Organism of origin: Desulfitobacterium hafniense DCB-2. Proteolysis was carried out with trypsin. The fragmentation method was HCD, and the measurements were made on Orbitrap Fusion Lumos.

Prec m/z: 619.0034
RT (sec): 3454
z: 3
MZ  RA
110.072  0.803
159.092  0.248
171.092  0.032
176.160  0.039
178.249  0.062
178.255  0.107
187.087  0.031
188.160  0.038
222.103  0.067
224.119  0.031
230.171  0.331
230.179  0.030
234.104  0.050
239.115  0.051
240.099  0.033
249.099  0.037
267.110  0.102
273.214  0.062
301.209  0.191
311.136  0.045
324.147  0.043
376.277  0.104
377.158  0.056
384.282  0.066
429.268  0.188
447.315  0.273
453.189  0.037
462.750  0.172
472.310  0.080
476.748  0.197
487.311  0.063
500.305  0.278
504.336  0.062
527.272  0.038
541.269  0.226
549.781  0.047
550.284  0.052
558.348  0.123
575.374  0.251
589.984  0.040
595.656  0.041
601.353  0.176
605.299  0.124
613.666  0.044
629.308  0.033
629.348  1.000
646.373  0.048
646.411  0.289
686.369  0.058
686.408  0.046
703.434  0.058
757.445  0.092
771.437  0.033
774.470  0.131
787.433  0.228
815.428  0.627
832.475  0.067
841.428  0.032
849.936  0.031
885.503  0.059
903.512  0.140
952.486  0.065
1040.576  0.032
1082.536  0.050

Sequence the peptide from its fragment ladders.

The neutral mass of the precursor (m/z 619.0034, 3+) is 1853.988 Da.

For the y series, read from the C-terminus and start from water plus a proton (19.018):
y2 447.315: +428.297 = possibly A + K(+229.16) (order not shown)
y3 575.374: +128.059 = Q
y4 646.411: +71.037 = A
y5 774.470: +128.059 = Q
y6 903.512: +129.042 = E
y7 1040.576: +137.064 = H
What is left from the last y ion to MH+: 814.42 = a gap, not read here

b series read N-terminus first; origin at a proton (1.007):
b1 301.209: +300.202 = A with the terminal +229.16
b2 429.268: +128.059 = Q
b3 500.305: +71.037 = A
b4 629.348: +129.043 = E
b5 815.428: +186.080 = W
b6 952.486: +137.058 = H

From these steps alone: [TMT6plex]-AQAEWHEQAQ{428.297}.

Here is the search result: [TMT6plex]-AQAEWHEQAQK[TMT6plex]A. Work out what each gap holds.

K[TMT6plex]A weighs 428.295, for the gap of 428.297.
Whole peptide: calculated 1853.979 Da, measured 1853.988.

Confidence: near certain, 99%
Identified fragments:
immonium H	110.072
immonium W	159.092
cleaved tag	230.171
internal HE-CO	239.115
internal HE-H2O	249.099
internal HE	267.110
a_1	273.214
b_1	301.209
internal WH	324.147
b_2	429.268
y_2	447.315
internal EWH	453.189
a_3	472.310
b_6^2+	476.748
b_3	500.305
b_7^2+	541.269
y_3-NH3	558.348
y_3	575.374
a_4	601.353
b_8^2+	605.299
b_4	629.348
y_4	646.411
y_5-NH3	757.445
y_5	774.470
a_5	787.433
b_5	815.428
y_6-H2O	885.503
y_6	903.512
b_6	952.486
y_7	1040.576